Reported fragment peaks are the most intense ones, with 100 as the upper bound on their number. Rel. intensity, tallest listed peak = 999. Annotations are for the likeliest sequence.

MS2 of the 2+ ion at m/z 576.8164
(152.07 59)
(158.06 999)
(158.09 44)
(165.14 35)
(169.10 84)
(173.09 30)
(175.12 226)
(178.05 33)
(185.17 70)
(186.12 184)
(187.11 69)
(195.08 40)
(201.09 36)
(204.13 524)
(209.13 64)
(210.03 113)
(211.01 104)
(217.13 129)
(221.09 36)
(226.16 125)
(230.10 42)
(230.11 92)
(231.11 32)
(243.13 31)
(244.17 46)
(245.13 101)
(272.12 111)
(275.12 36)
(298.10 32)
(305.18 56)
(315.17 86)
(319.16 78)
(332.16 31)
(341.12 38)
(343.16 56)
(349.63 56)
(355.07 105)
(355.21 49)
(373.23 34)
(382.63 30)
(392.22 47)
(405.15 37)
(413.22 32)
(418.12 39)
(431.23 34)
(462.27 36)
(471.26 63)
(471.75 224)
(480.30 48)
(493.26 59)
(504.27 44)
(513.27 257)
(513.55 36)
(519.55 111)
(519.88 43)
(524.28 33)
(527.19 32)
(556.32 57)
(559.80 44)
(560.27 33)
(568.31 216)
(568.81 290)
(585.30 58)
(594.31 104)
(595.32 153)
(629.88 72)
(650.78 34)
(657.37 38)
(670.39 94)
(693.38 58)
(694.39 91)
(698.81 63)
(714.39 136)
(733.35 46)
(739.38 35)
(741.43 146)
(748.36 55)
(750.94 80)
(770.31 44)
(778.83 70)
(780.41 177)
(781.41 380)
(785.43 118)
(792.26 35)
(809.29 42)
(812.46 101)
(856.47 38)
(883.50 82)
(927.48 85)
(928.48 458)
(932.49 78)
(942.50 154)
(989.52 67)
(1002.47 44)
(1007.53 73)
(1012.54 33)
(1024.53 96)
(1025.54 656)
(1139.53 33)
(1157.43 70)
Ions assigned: y2 (204.13) | y3 (305.18) | y4 (392.22) | y5 (493.26) | y6 (594.31) | y7 (693.38) | y8 (780.41) | y9 (927.48) | y10 (1024.53) | b2 (226.16) | b3 (373.23) | y2-18 (186.12) | y2-17 (187.11) | b2-17 (209.13) | b3-18 (355.21) | b9-17 (932.49)
Matches: {"KPFSVTTSTGK": "firm"}
PTMs: none | Calculated mass: 1151.6186 Da | Precursor error: -0.3 ppm | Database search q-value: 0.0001 | Neutral mass: 1151.618 Da | Stretches of unproven order: G10-K11

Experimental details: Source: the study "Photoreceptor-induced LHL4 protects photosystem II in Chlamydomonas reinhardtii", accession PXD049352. Species sampled: Chlamydomonas reinhardtii. The proteins had been digested by trypsin. The instrument was Orbitrap Exploris 480.